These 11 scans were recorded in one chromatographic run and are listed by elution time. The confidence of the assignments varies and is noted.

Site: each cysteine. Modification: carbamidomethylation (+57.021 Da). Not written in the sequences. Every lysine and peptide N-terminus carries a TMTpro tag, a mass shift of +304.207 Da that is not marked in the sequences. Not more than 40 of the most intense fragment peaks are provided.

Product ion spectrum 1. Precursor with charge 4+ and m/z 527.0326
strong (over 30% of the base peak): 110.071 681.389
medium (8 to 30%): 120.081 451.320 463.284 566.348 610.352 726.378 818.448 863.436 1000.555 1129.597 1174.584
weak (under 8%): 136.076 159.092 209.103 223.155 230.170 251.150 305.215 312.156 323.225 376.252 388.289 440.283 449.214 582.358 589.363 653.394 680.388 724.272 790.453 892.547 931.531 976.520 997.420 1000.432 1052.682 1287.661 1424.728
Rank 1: GTFAHLS[Dehydrated]ELHCDK
Probability: 65%
Could also be: GTFAHLSE[Dehydrated]LHCDK - 25%
Matched peaks (best match): y(1) (451.32), y(2) (566.35), y(3) (726.38), y(4) (863.44), y(5) (976.52), y(7) (1174.58), y(8) (1287.66), y(9) (1424.73), b(2) (463.28), b(3) (610.35), b(4) (681.39), b(5) (818.45), b(6) (931.53), b(7) (1000.56), b(8) (1129.60), a(3) (582.36), a(4) (653.39), a(5) (790.45), int AH (209.10), int HL-CO (223.16), int HL (251.15), int LS[Dehydrated]E (312.16), int HLS[Dehydrated]E (449.21), Imm-H (110.07), Imm-F (120.08), cleaved tag (305.22)

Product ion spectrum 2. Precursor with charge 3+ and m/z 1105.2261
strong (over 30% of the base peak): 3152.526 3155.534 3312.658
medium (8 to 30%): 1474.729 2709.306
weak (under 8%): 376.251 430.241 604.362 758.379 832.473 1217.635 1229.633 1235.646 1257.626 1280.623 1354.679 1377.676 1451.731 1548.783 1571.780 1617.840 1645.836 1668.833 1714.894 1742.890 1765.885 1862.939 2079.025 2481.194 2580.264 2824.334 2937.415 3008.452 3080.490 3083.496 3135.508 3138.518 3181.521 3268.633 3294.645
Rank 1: not identified

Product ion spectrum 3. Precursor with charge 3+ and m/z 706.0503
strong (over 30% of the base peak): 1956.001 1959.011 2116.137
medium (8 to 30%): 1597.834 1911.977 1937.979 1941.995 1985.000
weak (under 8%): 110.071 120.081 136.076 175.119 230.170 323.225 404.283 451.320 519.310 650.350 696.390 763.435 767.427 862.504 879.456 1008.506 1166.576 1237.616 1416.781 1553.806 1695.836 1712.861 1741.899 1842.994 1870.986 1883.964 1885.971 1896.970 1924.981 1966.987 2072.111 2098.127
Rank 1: no peptide assigned

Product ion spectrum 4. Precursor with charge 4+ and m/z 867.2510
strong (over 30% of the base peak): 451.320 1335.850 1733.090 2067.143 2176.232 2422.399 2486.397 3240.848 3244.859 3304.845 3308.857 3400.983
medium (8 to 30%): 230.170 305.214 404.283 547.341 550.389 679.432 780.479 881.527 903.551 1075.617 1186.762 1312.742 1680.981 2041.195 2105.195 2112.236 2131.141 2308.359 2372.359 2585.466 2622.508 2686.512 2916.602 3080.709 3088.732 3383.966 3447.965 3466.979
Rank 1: unknown

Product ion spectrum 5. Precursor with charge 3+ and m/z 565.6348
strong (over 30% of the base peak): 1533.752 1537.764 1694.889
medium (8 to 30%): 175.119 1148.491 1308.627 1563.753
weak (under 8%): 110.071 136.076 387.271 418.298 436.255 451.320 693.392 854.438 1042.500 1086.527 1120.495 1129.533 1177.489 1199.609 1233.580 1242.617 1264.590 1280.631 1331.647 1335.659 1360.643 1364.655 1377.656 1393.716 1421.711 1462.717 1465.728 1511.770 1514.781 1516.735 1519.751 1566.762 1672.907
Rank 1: MISGMYLGEIVR and a sodium ion in place of a proton (+21.982 Da), position not fixed by the fragments
Probability: 40%
Could also be: none
Matched peaks: y(1) (175.12), y(3) (387.27), b(1) (436.26), b(4) (693.39), b(9) (1308.63), b(10) (1421.71), y(7)-NH3 (854.44), y(9)-NH3 (1042.50), y(10)-NH3 (1129.53), y(11)-NH3 (1242.62), a(9) (1280.63), a(10) (1393.72), parent (1694.89), Imm-Y (136.08)

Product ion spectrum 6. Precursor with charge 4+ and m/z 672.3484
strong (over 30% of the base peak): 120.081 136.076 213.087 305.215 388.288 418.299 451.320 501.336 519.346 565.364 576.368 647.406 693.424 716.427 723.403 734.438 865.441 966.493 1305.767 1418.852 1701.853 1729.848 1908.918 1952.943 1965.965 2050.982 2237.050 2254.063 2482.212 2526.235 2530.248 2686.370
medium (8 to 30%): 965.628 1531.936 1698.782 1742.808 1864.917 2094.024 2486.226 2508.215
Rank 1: ITQSPLTICFPEYTGANK plus a calcium ion in place of two protons (+37.947 Da), site not determined
Probability: 90%
Could also be: none
Matched peaks: y(1) (451.32), y(2) (565.36), y(4) (693.42), y(12) (1742.81), y(14) (1952.94), b(1) (418.30), b(2) (519.35), b(3) (647.41), b(4) (734.44), b(12) (1729.85), b(15) (2050.98), b(2)-H2O (501.34), b(4)-H2O (716.43), a(12) (1701.85), parent (2686.37), Imm-F (120.08), Imm-Y (136.08), cleaved tag (305.22)

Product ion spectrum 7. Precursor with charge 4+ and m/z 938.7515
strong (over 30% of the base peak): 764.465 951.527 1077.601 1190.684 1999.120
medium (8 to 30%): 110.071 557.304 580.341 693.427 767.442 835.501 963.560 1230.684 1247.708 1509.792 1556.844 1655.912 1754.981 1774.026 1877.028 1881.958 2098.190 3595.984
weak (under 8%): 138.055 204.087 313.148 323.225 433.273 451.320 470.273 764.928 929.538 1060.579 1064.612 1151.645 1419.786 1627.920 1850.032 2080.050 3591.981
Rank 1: QFIAAQNLGPASGLPTPTSSPSSSSLPSPLSPTPR
Probability: 99%
Could also be: none
Share of listed intensity explained: 67% | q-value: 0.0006
Matched peaks: y(4) (470.27), y(5) (557.30), y(7) (767.44), y(9) (951.53), y(10) (1064.61), y(11) (1151.65), y(15) (1509.79), y(19) (1881.96), y(21) (2080.05), b(1) (433.27), b(2) (580.34), b(3) (693.43), b(4) (764.47), b(5) (835.50), b(6) (963.56), b(7) (1077.60), b(8) (1190.68), b(9) (1247.71), b(7)-NH3 (1060.58), b(9)-NH3 (1230.68), b(14)-NH3 (1655.91)

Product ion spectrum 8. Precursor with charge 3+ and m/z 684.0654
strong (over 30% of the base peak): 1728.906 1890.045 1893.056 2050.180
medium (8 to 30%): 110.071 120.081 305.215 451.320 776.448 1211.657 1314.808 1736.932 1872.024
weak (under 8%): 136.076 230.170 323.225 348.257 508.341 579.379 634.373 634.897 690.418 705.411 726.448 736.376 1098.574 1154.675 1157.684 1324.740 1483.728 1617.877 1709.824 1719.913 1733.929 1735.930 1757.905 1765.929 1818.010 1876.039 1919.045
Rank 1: no peptide assigned

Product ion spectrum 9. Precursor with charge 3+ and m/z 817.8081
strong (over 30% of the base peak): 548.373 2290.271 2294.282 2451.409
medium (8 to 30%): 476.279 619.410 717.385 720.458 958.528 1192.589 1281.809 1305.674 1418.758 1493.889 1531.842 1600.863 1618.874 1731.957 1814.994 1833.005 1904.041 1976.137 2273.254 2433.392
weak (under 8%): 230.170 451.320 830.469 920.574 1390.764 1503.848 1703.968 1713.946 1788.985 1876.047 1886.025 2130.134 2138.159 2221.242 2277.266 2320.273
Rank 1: GNPSGIQPDLLISLTAPK, carrying a sodium ion in place of a proton (+21.982 Da) at an undetermined site
Probability: 90%
Could also be: none
Matched peaks: y(1) (451.32), y(2) (548.37), y(3) (619.41), y(4) (720.46), y(6) (920.57), y(11) (1493.89), y(16) (1976.14), b(2) (476.28), b(5) (717.39), b(6) (830.47), b(7) (958.53), b(9) (1192.59), b(10) (1305.67), b(11) (1418.76), b(12) (1531.84), b(13) (1618.87), b(14) (1731.96), b(15) (1833.01), b(16) (1904.04), b(13)-H2O (1600.86), b(14)-H2O (1713.95), b(15)-H2O (1814.99), b(16)-H2O (1886.03), a(11) (1390.76), a(12) (1503.85), a(14) (1703.97), a(16) (1876.05), parent (2451.41)

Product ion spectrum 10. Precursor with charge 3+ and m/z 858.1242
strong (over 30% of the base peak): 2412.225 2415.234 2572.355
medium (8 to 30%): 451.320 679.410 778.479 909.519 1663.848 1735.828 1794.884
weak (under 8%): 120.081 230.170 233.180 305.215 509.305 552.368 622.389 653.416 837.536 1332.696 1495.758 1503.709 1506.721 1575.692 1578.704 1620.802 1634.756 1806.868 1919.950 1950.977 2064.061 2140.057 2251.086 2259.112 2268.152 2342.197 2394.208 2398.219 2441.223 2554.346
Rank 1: GFLGVMPAYSAAEDALTTK and a sodium ion in place of a proton (+21.982 Da), position not fixed by the fragments
Probability: 90%
Could also be: none
Source protein: Ketimine reductase mu-crystallin (Crym, Q9QYU4) | Protein's organism: Rattus norvegicus
Matched peaks: y(1) (451.32), y(2) (552.37), y(3) (653.42), y(5) (837.54), y(10) (1332.70), y(11) (1495.76), y(13) (1663.85), y(14) (1794.88), y(16) (1950.98), y(17) (2064.06), b(2) (509.31), b(3) (622.39), b(4) (679.41), b(5) (778.48), b(6) (909.52), b(13) (1620.80), b(14) (1735.83), b(15) (1806.87), b(16) (1919.95), parent (2572.36), Imm-F (120.08), cleaved tag (305.22)

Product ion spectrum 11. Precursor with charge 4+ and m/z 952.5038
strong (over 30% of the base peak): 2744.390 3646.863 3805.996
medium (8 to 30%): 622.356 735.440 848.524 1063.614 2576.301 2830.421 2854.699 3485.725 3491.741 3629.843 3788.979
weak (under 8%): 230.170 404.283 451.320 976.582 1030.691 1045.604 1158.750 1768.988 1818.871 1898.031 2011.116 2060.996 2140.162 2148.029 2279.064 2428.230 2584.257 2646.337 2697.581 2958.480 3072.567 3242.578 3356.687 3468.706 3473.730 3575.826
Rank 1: unassigned

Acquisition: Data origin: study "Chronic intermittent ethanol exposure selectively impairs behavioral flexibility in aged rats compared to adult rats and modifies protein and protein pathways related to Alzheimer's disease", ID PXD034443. Source species: Rattus norvegicus. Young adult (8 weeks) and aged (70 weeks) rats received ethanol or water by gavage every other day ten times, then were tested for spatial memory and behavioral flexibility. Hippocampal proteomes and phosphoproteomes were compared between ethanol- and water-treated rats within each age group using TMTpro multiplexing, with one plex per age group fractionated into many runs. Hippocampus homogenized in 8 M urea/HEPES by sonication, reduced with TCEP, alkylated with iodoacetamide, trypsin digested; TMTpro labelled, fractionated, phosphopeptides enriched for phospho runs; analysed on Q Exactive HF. Digestion enzyme: trypsin. The mass spectrometer used for acquisition was Q Exactive HF.